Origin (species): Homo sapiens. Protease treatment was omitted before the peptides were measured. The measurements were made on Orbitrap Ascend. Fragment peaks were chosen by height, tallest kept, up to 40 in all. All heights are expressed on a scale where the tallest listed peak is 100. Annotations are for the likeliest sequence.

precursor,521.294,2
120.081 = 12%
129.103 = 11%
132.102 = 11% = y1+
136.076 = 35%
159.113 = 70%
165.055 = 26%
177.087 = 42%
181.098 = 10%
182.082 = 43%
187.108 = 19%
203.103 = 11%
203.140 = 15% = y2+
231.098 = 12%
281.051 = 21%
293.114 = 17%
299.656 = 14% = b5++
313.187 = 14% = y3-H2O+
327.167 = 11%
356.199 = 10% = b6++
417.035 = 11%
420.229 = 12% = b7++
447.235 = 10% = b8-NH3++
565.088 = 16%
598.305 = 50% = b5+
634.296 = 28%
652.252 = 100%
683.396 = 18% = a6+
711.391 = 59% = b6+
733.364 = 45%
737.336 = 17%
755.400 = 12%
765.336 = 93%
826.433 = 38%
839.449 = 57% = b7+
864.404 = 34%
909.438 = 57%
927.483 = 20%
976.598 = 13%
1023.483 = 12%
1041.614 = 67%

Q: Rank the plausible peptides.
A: QRNQAIQAL
Confidence: 0.98
Likely co-fragmented peptide: MPNGDHIVSA/2 at m/z 520.75, with y2+ at 177.087, b6+ at 652.252, b7+ at 765.336, b8+ at 864.404, y9+ at 909.438